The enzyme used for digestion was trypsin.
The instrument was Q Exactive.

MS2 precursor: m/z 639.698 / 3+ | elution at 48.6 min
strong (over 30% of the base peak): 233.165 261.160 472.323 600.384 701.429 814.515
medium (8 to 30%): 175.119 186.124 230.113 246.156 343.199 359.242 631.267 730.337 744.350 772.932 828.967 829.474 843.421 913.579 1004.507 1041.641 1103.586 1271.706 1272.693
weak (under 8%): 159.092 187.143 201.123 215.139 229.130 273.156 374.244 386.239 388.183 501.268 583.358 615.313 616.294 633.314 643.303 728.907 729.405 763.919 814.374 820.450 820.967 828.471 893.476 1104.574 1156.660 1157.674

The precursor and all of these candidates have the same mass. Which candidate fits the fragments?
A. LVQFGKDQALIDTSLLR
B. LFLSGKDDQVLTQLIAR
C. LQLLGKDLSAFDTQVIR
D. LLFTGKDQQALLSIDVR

Answer: B, LFLSGKDDQVLTQLIAR. Counting the matched b and y ions gives 1 for A, 17 for B, 1 for C and 2 for D.

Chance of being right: 0.99
Fragment ions: 175.119 -> y1, 186.124 -> internal-GK, 187.143 -> internal-LT-CO, 201.123 -> internal-LS, 215.139 -> internal-LT, 229.130 -> y2-NH3, 230.113 -> internal-TQ, 233.165 -> a2, 246.156 -> y2, 261.160 -> b2, 273.156 -> internal-SGK, 343.199 -> internal-LTQ, 359.242 -> y3, 374.244 -> b3, 386.239 -> internal-LSGK, 388.183 -> internal-SGKD, 472.323 -> y4, 583.358 -> y5-NH3, 600.384 -> y5, 701.429 -> y6, 728.907 -> y13++, 729.405 -> y13++ isotope, 763.919 -> y14-NH3++, 814.515 -> y7, 820.450 -> y15-NH3++, 828.967 -> y15++, 829.474 -> y15++ isotope, 913.579 -> y8, 1004.507 -> b9, 1041.641 -> y9, 1103.586 -> b10, 1156.660 -> y10, 1271.706 -> y11